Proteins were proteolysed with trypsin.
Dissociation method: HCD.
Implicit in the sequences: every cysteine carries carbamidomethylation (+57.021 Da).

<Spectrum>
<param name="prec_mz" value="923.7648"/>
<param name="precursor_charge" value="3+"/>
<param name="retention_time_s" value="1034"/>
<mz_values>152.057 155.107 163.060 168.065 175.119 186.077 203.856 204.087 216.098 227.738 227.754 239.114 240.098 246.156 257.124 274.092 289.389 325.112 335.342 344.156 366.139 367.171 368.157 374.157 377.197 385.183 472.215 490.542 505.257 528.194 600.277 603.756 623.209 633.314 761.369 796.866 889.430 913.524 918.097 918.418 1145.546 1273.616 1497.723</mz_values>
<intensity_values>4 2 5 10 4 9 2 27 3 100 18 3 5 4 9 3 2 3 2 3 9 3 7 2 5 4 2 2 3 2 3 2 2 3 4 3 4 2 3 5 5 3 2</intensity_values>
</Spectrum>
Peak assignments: y1 at 175.119 | y2 at 246.156 | y3 at 377.197 | y4 at 505.257 | y5 at 633.314 | y6 at 761.369 | y7 at 889.430 | y9 at 1145.546 | y10 at 1273.616 | b2 at 216.098 | b3 at 344.156 | b4 at 472.215 | b5 at 600.277 | precursor-NH3+++ at 918.097
Top candidate: SQQQQQQQQQQQQQQQQQQMAR (99%)
Elemental formula: C107H177N43O42S | Mass error: -1.1 ppm | Intensity explained: 16% | Backbone bonds with an ion: 13 of 21